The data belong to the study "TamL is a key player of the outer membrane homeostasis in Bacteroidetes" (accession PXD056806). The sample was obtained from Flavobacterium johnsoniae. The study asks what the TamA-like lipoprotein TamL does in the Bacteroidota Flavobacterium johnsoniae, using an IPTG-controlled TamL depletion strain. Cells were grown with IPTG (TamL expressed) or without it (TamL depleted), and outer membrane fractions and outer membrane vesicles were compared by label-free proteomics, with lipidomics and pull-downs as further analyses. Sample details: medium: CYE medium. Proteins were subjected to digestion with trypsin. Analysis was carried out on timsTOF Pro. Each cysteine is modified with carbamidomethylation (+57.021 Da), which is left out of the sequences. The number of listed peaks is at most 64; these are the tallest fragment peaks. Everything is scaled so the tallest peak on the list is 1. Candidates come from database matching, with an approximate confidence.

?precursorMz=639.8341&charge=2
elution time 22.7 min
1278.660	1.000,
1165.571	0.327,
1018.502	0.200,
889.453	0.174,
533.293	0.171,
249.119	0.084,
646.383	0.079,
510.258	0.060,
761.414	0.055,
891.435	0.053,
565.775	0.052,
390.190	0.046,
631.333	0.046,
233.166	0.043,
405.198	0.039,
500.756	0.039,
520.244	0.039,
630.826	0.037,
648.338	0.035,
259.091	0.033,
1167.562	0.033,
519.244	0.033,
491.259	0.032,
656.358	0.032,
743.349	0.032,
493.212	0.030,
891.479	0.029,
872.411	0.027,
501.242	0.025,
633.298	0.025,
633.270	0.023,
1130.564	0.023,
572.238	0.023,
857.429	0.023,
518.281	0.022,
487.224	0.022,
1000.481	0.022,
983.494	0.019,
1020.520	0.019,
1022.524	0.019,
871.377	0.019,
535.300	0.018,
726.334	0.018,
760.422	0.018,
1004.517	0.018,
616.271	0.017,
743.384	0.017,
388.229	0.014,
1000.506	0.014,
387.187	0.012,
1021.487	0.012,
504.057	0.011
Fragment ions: 405.198 is y3+ +EEK | 533.293 is y4+ +K | 646.383 is y5+ +I | 760.422 is y6+ +N | 889.453 is y7+ +E | 1018.502 is y8+ +E | 1165.571 is y9+ +F | 519.244 is b4+ | 633.298 is b5+ +N | 387.187 is y3-H2O+ | 743.384 is y6-NH3+ | 1000.506 is y8-H2O+ | 500.756 is y8-H2O++ | 501.242 is b4-H2O+ | 616.271 is b5-NH3+ | 857.429 is b7-NH3+ | 233.166 is a2+ | 630.826 is p-H2O++ | 1278.660 is p+ | 631.333 is p-H2O++ isotope
Peptide call: IFEENIKEEK, 99%
Molecular formula: C57H91N13O20
Monoisotopic mass: 1277.6503 Da
Share of listed intensity explained: 71%
Bond coverage: 7 of 9
Order taken from the database: E8-K10